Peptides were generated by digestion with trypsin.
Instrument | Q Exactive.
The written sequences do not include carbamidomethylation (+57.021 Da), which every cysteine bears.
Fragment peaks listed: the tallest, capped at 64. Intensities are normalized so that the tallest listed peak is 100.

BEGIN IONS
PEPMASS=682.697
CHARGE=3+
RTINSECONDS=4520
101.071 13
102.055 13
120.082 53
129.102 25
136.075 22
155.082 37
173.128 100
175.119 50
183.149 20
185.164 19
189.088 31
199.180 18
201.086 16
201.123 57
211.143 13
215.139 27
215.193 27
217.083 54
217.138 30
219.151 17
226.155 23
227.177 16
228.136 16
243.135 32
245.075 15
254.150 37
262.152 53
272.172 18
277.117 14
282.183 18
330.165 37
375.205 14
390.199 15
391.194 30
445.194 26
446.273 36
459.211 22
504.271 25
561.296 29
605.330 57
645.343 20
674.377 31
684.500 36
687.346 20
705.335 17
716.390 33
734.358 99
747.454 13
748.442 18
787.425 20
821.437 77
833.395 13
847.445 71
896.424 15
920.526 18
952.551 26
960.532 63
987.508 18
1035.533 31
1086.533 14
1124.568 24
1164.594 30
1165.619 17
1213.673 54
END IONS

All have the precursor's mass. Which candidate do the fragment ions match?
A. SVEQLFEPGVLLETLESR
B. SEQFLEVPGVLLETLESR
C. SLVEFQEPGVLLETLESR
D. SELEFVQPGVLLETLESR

Option D. Match counts for b and y ions: 11 for A, 12 for B, 12 for C and 15 for D.

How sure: 99%
Ion assignments:
- y6, 734.358
- y7, 847.445
- y8, 960.532
- y5, 605.330
- b2, 217.083
- y11, 1213.673
- y2, 262.152
- F immonium, 120.082
- y1, 175.119
- int PGV, 254.150
- b3, 330.165
- a2, 189.088
- y3, 391.194
- y4, 504.271
- b4, 459.211
- b6-H2O, 687.346
- b6, 705.335
- int LEF, 390.199
- b10, 1086.533
- Q immonium, 101.071
- E immonium, 102.055
- b7, 833.395